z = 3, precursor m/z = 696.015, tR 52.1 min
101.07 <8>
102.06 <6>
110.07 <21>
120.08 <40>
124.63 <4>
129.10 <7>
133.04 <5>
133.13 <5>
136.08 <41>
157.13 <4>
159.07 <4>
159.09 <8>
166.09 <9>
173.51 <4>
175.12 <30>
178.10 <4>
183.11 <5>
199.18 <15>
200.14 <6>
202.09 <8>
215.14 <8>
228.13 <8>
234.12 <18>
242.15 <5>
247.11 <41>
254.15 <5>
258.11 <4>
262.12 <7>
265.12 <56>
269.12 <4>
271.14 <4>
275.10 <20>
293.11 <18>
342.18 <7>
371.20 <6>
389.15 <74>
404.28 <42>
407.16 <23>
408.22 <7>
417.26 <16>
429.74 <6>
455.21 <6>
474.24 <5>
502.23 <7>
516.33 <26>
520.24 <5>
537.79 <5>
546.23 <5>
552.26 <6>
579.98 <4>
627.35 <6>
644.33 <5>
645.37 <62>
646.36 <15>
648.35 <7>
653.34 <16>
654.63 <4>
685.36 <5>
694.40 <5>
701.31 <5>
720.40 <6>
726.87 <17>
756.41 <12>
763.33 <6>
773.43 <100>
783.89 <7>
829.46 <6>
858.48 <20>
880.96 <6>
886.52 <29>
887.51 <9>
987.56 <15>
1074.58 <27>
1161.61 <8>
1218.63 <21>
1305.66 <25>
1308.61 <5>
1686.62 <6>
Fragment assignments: 417.26 -> y3 +KRN | 516.33 -> y4 +V | 645.37 -> y5 +E | 773.43 -> y6 +Q | 886.52 -> y7 +I | 987.56 -> y8 +T | 1074.58 -> y9 +S | 537.79 -> y9++ | 1161.61 -> y10 +S | 1218.63 -> y11 +G | 1305.66 -> y12 +S | 653.34 -> y12++ | 726.87 -> y13++ +F | 783.89 -> y14++ +N | 293.11 -> b2 +EY | 407.16 -> b3 +N | 520.24 -> b4 +L | 627.35 -> y5-H2O | 756.41 -> y6-NH3 | 644.33 -> y12-H2O++ | 275.10 -> b2-H2O | 389.15 -> b3-H2O | 502.23 -> b4-H2O | 763.33 -> b6-H2O | 102.06 -> a1 | 265.12 -> a2 | 200.14 -> NL-CO internal | 215.14 -> TI internal | 228.13 -> NL internal | 242.15 -> IQ internal | 258.11 -> QE internal | 342.18 -> NLN internal | 101.07 -> immonium Q | 120.08 -> immonium F | 136.08 -> immonium Y
Assignment: EYNLNFSGSSTIQEVKRN
How sure: almost certain
Modified residues: none | Formula: C89H140N26O32 | Calculated monoisotopic mass: 2085.0127 Da | Intensity explained: 65% | Species: Homo sapiens | Measured neutral mass: 2085.023 Da | Order not shown by the fragments: E1-Y2, K16-N18

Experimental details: Derived from Homo sapiens. Recorded for this sample: extract: diGly (K-epsilon-GG) ubiquitin remnant enrichment; method: triplex SILAC (light/medium/heavy), basic reversed-phase fractionation, Q Exactive; silac mix: light DMSO, medium lenalidomide 1 uM, heavy lenalidomide 10 uM; fraction: 2. Fragment ions were generated by HCD.